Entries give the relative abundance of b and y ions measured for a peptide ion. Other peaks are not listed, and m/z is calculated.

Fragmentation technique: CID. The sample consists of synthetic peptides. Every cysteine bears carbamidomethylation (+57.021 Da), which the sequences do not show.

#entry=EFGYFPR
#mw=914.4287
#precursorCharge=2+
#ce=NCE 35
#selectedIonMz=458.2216
peak|Ion m/z|Relative|ion
1|175.119|10|y_1
2|272.172|293|y_2
3|277.118|28|b_2
4|291.655|3|y_4++
5|320.166|28|y_5++
6|334.140|3|b_3
7|393.700|2|y_6++
8|419.240|1000|y_3
9|497.203|17|b_4
10|582.303|20|y_4
11|639.325|99|y_5
12|644.271|3|b_5
13|741.324|1|b_6
14|786.393|1|y_6

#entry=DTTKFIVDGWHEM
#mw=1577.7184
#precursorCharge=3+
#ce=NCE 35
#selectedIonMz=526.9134
peak|Ion m/z|Relative|ion
1|150.058|7|y_1
2|208.584|1|y_3++
3|217.082|110|b_2
4|223.616|2|b_4++
5|279.101|11|y_2
6|297.150|7|b_5++
7|301.623|17|y_4++
8|318.130|8|b_3
9|330.134|86|y_5++
10|416.160|84|y_3
11|446.225|27|b_4
12|489.251|176|b_9++
13|493.724|20|y_8++
14|567.258|29|y_9++
15|582.290|75|b_10++
16|593.293|86|b_5
17|602.239|211|y_4
18|631.305|98|y_10++
19|650.820|31|b_11++
20|659.261|442|y_5
21|681.829|555|y_11++
22|706.377|703|b_6
23|715.341|90|b_12++
24|732.353|20|y_12++
25|774.288|1000|y_6
26|805.445|242|b_7
27|873.356|74|y_7
28|920.472|44|b_8
29|977.494|9|b_9
30|986.440|2|y_8
31|1133.508|2|y_9
32|1163.573|1|b_10
33|1300.632|1|b_11

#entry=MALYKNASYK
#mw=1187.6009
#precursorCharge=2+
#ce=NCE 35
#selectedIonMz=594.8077
peak|Ion m/z|Relative|ion
1|203.085|264|b_2
2|304.167|17|b_5++
3|310.176|80|y_2
4|316.169|396|b_3
5|355.695|27|y_6++
6|361.189|9|b_6++
7|397.208|90|y_3
8|437.227|93|y_7++
9|440.223|19|b_8++
10|468.245|110|y_4
11|479.232|66|b_4
12|493.769|1000|y_8++
13|529.287|505|y_9++
14|582.288|458|y_5
15|607.327|16|b_5
16|710.383|692|y_6
17|721.370|27|b_6
18|792.407|68|b_7
19|873.446|915|y_7
20|879.439|112|b_8
21|986.531|369|y_8
22|1042.503|147|b_9
23|1057.568|136|y_9

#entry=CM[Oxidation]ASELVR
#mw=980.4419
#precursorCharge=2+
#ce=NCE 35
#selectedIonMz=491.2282
peak|Ion m/z|Relative|ion
1|175.119|121|y_1
2|274.187|109|y_2
3|302.177|6|y_5++
4|308.073|241|b_2
5|337.695|4|y_6++
6|379.110|118|b_3
7|387.271|213|y_3
8|411.213|30|y_7++
9|466.142|49|b_4
10|516.314|138|y_4
11|595.185|38|b_5
12|603.346|453|y_5
13|674.383|1000|y_6
14|708.269|41|b_6
15|807.338|66|b_7
16|821.419|32|y_7

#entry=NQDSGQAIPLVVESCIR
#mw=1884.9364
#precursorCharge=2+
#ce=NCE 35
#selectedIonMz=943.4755
peak|Ion m/z|Relative|ion
1|288.203|3|y_2
2|358.136|8|b_3
3|445.168|10|b_4
4|448.234|7|y_3
5|488.268|1|y_8++
6|502.189|5|b_5
7|535.266|29|y_4
8|593.337|1|y_10++
9|630.248|29|b_6
10|664.308|85|y_5
11|701.285|55|b_7
12|763.377|154|y_6
13|814.369|343|b_8
14|822.425|3|y_15++
15|862.445|45|y_7
16|886.454|8|y_16++
17|911.422|16|b_9
18|975.529|9|y_8
19|1024.506|30|b_10
20|1072.582|1000|y_9
21|1123.574|75|b_11
22|1185.666|136|y_10
23|1222.643|54|b_12
24|1256.703|77|y_11
25|1351.685|15|b_13
26|1384.762|16|y_12
27|1438.717|4|b_14
28|1441.783|21|y_13
29|1528.815|18|y_14
30|1598.748|2|b_15
31|1643.842|12|y_15
32|1711.832|9|b_16

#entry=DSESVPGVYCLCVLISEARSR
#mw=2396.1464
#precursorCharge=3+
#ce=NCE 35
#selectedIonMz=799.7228
peak|Ion m/z|Relative|ion
1|245.148|1|y_4++
2|262.151|1|y_2
3|332.109|5|b_3
4|353.186|5|y_6++
5|418.252|1|y_3
6|419.141|3|b_4
7|466.270|2|y_8++
8|489.289|1|y_4
9|515.804|2|y_9++
10|518.209|35|b_5
11|615.262|3|b_6
12|618.332|1|y_5
13|652.361|2|y_11++
14|672.284|2|b_7
15|705.364|3|y_6
16|732.377|12|y_12++
17|771.352|12|b_8
18|813.908|26|y_13++
19|863.442|4|y_14++
20|891.953|10|y_15++
21|934.415|1|b_9
22|940.479|1000|y_16++
23|990.014|17|y_17++
24|1030.600|1|y_9
25|1068.509|4|b_19++
26|1094.446|6|b_10
27|1098.051|5|y_19++
28|1112.025|1|b_20++
29|1141.567|1|y_20++
30|1190.631|1|y_10
31|1207.530|1|b_11
32|1367.561|1|b_12

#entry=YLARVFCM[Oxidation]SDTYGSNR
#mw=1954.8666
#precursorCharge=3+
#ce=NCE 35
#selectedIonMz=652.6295
peak|Ion m/z|Relative|ion
1|217.111|13|y_4++
2|277.155|103|b_2
3|289.162|43|y_2
4|298.643|32|y_5++
5|302.184|4|b_5++
6|348.192|24|b_3
7|349.167|58|y_6++
8|376.194|62|y_3
9|433.215|498|y_4
10|450.196|63|y_8++
11|455.734|58|b_7++
12|504.293|89|b_4
13|529.252|181|b_8++
14|572.768|194|b_9++
15|596.279|451|y_5
16|603.361|301|b_5
17|603.729|301|y_10++
18|630.281|1000|b_10++
19|677.264|89|y_11++
20|680.805|697|b_11++
21|697.326|332|y_6
22|726.798|72|y_12++
23|750.430|251|b_6
24|762.336|457|b_12++
25|790.847|52|b_13++
26|804.848|59|y_13++
27|812.353|207|y_7
28|834.363|45|b_14++
29|840.367|386|y_14++
30|891.385|58|b_15++
31|896.909|61|y_15++
32|899.385|92|y_8
33|910.460|62|b_7
34|1046.421|43|y_9
35|1057.496|36|b_8
36|1144.528|27|b_9
37|1259.555|34|b_10
38|1360.602|25|b_11
39|1679.726|2|y_14

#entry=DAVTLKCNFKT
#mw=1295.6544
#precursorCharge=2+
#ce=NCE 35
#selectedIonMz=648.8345
peak|Ion m/z|Relative|ion
1|187.071|119|b_2
2|248.160|174|y_2
3|286.140|256|b_3
4|335.155|11|y_5++
5|387.187|313|b_4
6|395.229|82|y_3
7|399.202|59|y_6++
8|451.724|43|b_8++
9|455.744|126|y_7++
10|500.271|231|b_5
11|506.268|512|y_8++
12|509.272|117|y_4
13|525.258|126|b_9++
14|555.802|412|y_9++
15|589.305|604|b_10++
16|591.321|944|y_10++
17|628.366|242|b_6
18|669.302|478|y_5
19|788.397|145|b_7
20|797.397|920|y_6
21|902.440|291|b_8
22|910.482|597|y_7
23|1011.529|896|y_8
24|1049.508|1000|b_9
25|1110.598|59|y_9
26|1177.603|42|b_10
27|1181.635|3|y_10

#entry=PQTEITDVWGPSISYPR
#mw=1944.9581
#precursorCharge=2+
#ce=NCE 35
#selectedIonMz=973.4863
peak|Ion m/z|Relative|ion
1|272.172|5|y_2
2|327.166|40|b_3
3|435.235|44|y_3
4|456.209|68|b_4
5|522.267|180|y_4
6|569.293|109|b_5
7|635.351|38|y_5
8|670.341|55|b_6
9|722.383|27|y_6
10|785.368|184|b_7
11|810.407|7|y_14++
12|819.436|401|y_7
13|860.931|10|y_15++
14|876.457|969|y_8
15|884.436|260|b_8
16|924.960|8|y_16++
17|1062.537|1000|y_9
18|1070.515|319|b_9
19|1127.537|141|b_10
20|1161.605|256|y_10
21|1224.589|11|b_11
22|1276.632|193|y_11
23|1311.622|21|b_12
24|1377.680|344|y_12
25|1424.706|83|b_13
26|1490.764|99|y_13
27|1511.738|48|b_14
28|1619.806|49|y_14
29|1674.801|74|b_15
30|1720.854|149|y_15
31|1771.854|8|b_16
32|1848.913|1|y_16

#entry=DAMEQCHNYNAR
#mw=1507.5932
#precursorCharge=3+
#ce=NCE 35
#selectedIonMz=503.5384
peak|Ion m/z|Relative|ion
1|175.119|10|y_1
2|180.603|1|y_3++
3|187.071|128|b_2
4|246.156|8|y_2
5|262.135|8|y_4++
6|318.112|71|b_3
7|319.156|14|y_5++
8|360.199|36|y_3
9|387.686|55|y_6++
10|447.154|83|b_4
11|467.701|307|y_7++
12|523.262|137|y_4
13|531.730|213|y_8++
14|575.208|47|b_9++
15|575.213|47|b_5
16|596.252|1000|y_9++
17|632.229|18|b_10++
18|637.305|27|y_5
19|667.748|18|b_11++
20|735.244|4|b_6
21|774.364|9|y_6
22|934.395|1|y_7
23|986.345|2|b_8

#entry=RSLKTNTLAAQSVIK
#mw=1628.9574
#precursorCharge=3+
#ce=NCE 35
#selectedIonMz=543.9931
peak|Ion m/z|Relative|ion
1|180.136|1|y_3++
2|243.163|12|b_4++
3|244.140|15|b_2
4|260.197|51|y_2
5|293.687|13|b_5++
6|323.200|6|y_6++
7|350.709|68|b_6++
8|357.224|134|b_3
9|359.265|24|y_3
10|401.233|36|b_7++
11|415.261|8|y_8++
12|446.297|58|y_4
13|457.775|111|b_8++
14|485.319|239|b_4
15|493.293|49|b_9++
16|522.806|22|y_10++
17|528.812|30|b_10++
18|573.330|9|y_11++
19|574.356|74|y_5
20|586.367|52|b_5
21|592.841|30|b_11++
22|636.357|85|b_12++
23|637.377|23|y_12++
24|645.393|401|y_6
25|685.891|106|b_13++
26|693.919|12|y_13++
27|700.410|90|b_6
28|716.430|1000|y_7
29|737.435|13|y_14++
30|742.433|100|b_14++
31|801.458|16|b_7
32|829.514|240|y_8
33|914.542|13|b_8
34|930.562|69|y_9
35|985.579|7|b_9
36|1044.605|14|y_10
37|1056.616|7|b_10
38|1145.652|5|y_11
39|1184.675|2|b_11

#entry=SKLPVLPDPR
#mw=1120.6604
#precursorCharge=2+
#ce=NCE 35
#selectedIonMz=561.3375
peak|Ion m/z|Relative|ion
1|175.119|27|y_1
2|216.134|155|b_2
3|263.173|1|b_5++
4|272.172|581|y_2
5|299.171|7|y_5++
6|329.218|254|b_3
7|348.706|1|y_6++
8|368.242|1|b_7++
9|387.199|7|y_3
10|397.232|59|y_7++
11|426.271|8|b_4
12|453.774|126|y_8++
13|474.282|11|b_9++
14|484.251|128|y_4
15|525.340|30|b_5
16|597.336|45|y_5
17|638.424|109|b_6
18|696.404|24|y_6
19|735.476|3|b_7
20|793.457|1000|y_7
21|850.503|772|b_8
22|906.541|177|y_8
23|947.556|4|b_9
24|1034.636|1|y_9